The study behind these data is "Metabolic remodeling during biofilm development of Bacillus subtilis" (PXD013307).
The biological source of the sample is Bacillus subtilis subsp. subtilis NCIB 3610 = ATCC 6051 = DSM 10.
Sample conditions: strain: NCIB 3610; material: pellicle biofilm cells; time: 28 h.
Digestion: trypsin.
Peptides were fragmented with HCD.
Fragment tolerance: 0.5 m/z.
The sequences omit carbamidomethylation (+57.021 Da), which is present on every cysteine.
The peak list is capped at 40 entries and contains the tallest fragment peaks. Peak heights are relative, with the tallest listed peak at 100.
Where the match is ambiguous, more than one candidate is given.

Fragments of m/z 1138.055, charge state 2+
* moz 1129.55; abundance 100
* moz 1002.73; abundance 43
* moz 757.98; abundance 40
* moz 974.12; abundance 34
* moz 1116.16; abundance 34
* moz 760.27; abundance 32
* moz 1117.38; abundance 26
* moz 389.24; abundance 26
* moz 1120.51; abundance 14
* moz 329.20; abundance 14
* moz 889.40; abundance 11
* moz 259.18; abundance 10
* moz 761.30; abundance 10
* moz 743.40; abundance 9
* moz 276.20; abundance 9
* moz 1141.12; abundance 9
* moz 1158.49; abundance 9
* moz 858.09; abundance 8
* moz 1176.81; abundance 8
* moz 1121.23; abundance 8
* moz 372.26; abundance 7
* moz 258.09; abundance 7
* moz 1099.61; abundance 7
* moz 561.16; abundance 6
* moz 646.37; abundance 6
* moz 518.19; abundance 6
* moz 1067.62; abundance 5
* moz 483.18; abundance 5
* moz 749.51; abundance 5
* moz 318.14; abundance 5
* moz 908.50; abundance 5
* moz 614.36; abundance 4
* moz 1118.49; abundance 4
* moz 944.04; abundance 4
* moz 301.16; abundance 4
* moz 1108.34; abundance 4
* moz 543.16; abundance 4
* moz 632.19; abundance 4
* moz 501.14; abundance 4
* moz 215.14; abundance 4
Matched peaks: 276.20 y2+ +TR, 389.24 y3+ +I, 518.19 y4+ +E, 646.37 y5+ +Q, 760.27 y6+ +N, 1002.73 y8+ +IE, 757.98 y12++, 858.09 y14++ +AE, 908.50 y15++ +T, 974.12 y16++ +M, 329.20 b4+, 561.16 b6+ +MT, 632.19 b7+ +A, 1158.49 b11+, 944.04 b17++, 258.09 y2-H2O+, 259.18 y2-NH3+, 372.26 y3-NH3+, 501.14 y4-NH3+, 1099.61 y9-H2O+, 543.16 b6-H2O+, 614.36 b7-H2O+, 301.16 a4+, 743.40 b8-H2O+ or y6-NH3+, 889.40 b9+ or y7+
Assignment: AAGEMTAEQLRDIENQEITR (very strong, 99%)
Mods: none
Elemental formula: C92H155N29O36S
Calculated mass: 2274.0910 Da
Explained intensity: 56%
Bonds covered: 12 of 19
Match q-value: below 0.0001
Protein's organism: Bacillus subtilis
Stretches of unproven order: A1-E4, Q9-R11, I13-E14, T19-R20